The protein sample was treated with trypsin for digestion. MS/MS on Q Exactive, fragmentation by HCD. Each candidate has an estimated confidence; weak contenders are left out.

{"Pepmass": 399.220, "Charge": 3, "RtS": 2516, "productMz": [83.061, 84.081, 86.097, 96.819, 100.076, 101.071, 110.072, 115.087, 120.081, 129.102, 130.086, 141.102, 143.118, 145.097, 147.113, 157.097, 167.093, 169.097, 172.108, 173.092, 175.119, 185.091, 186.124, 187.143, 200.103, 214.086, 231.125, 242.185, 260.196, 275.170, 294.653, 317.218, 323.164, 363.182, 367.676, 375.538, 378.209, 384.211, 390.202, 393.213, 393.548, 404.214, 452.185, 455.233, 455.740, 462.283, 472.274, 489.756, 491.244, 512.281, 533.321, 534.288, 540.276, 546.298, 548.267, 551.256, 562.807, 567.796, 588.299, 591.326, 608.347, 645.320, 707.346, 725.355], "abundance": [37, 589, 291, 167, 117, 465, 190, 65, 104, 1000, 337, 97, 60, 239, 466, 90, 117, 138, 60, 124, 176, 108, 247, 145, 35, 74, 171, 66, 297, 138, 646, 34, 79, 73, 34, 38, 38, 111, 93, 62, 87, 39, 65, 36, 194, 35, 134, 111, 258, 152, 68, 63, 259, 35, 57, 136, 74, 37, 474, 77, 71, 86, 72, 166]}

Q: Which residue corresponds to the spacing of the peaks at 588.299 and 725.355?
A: A difference of 137.056 is observed; it matches histidine (H), residue mass 137.059.

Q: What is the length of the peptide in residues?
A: The peptide is 11 residues long.

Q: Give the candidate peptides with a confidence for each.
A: {"ATIK[+57.0215]HPSEGAK": "very likely, 90%"}

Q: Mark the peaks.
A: 84.081 (Imm-K-NH3), 86.097 (Imm-L/I), 110.072 (Imm-H), 129.102 (y1-H2O), 130.086 (y1-NH3), 145.097 (a2), 147.113 (y1), 157.097 (int. PS-CO), 173.092 (b2), 185.091 (int. PS), 275.170 (y3), 294.653 (y6++), 363.182 (y7++), 375.538 (y10+++), 393.213 (precursor-H2O+++), 393.548 (precursor-H2O+++ isotope), 404.214 (y4), 455.740 (y8++), 489.756 (b9++), 491.244 (y5), 512.281 (y9++), 533.321 (int. IK[+57.0215]HP), 562.807 (y10++), 588.299 (y6), 591.326 (b5-NH3), 608.347 (b5), 707.346 (y7-H2O), 725.355 (y7)